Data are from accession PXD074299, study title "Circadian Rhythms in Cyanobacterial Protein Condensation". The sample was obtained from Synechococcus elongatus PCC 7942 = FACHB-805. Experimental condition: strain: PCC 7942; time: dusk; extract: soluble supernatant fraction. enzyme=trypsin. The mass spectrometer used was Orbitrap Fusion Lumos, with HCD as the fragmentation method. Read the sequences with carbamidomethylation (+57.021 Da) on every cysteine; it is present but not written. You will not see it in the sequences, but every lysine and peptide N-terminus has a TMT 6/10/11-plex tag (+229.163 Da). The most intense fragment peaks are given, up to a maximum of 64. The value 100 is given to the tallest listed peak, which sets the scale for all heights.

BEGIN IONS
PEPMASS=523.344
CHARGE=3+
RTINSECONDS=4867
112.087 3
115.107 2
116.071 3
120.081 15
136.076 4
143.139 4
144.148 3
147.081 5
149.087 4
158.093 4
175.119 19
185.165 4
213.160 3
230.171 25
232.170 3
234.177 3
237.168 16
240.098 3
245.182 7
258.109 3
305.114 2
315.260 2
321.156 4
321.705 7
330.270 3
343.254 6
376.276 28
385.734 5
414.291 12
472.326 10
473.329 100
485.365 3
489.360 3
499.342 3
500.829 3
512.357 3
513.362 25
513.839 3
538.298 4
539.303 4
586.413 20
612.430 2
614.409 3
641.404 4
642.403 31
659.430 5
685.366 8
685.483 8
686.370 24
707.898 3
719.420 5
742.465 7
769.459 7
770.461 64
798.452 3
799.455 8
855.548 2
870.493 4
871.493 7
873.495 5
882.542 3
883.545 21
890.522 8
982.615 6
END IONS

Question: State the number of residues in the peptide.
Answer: Number of residues: 10.

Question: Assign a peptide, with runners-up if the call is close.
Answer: LAVEQIVLPK
Conf.: near certain

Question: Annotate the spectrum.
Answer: y1 +K at 376.276, y2 +P at 473.329, y2^2+ at 237.168, y3 +L at 586.413, y4 +V at 685.483, b1 +L at 343.254, b2 +A at 414.291, b3 +V at 513.362, b4 +E at 642.403, b5 +Q at 770.461, b6 +I at 883.545, b7 +V at 982.615, a1 at 315.260, a3 at 485.365, a4 at 614.409, a5 at 742.465, a6 at 855.548, internal IV-CO at 185.165, internal IV at 213.160, internal EQ-H2O at 240.098, internal EQ at 258.109, whole tag at 230.171